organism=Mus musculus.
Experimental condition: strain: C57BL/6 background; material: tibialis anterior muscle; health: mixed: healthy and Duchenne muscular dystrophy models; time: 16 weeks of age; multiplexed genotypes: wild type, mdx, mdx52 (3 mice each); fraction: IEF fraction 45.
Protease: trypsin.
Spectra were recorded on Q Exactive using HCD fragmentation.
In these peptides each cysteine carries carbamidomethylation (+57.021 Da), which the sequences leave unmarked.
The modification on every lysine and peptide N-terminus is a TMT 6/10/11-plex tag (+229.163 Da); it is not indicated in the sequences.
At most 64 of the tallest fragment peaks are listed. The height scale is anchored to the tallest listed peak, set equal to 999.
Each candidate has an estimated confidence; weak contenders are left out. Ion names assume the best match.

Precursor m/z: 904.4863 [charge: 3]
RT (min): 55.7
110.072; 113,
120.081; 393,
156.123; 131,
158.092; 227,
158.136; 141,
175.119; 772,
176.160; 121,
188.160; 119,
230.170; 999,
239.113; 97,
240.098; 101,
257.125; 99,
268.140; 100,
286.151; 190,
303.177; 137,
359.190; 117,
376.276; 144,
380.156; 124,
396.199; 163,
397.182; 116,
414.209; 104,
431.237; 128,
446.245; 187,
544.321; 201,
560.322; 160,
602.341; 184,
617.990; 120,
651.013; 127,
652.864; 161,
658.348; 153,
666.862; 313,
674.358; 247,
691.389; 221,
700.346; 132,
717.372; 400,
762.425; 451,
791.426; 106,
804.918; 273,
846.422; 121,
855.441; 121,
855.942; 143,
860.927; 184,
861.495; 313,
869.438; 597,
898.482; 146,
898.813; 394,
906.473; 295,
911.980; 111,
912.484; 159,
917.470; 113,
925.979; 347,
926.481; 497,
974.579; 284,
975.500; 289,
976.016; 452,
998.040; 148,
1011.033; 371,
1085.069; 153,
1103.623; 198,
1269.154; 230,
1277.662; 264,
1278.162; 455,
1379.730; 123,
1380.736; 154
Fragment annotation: 175.12 (y1 +R), 303.18 (y2 +Q), 431.24 (y3 +Q), 544.32 (y4 +I), 691.39 (y5 +F), 762.43 (y6 +A), 861.50 (y7 +V), 974.58 (y8 +L), 1103.62 (y9 +E), 1379.73 (y11 +FE), 998.04 (y14^2+ +EKE), 446.25 (b2 +SE), 602.34 (b3 +R), 717.37 (b4 +D), 359.19 (b4^2+), 846.42 (b5 +E), 666.86 (b7^2+ +KE), 804.92 (b9^2+ +FE), 869.44 (b10^2+ +E), 925.98 (b11^2+ +L), 1011.03 (b13^2+ +VA), 158.09 (y1-NH3), 286.15 (y2-NH3), 414.21 (y3-NH3), 674.36 (y5-NH3), 700.35 (b4-NH3), 658.35 (b7-NH3^2+), 860.93 (b10-NH3^2+), 917.47 (b11-NH3^2+), 898.48 (precursor-H2O^3+), 898.81 (precursor-NH3^3+), 257.13 (internal-QQ), 120.08 (imm F), 230.17 (whole tag), 926.48 (b11^2+ M+1), 1380.74 (y11 M+1)
Candidate: SERDEKEFEELVAFIQQR (99%)
Modified residues: only the fixed ones
Calculated monoisotopic mass: 2710.4332 Da
Backbone bonds with an ion: 14 of 17
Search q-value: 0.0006
Organism: Mus musculus
Measured neutral mass: 2710.437 Da
Order not fixed by the main ion series: S1-E2, K6-E7, F8-E9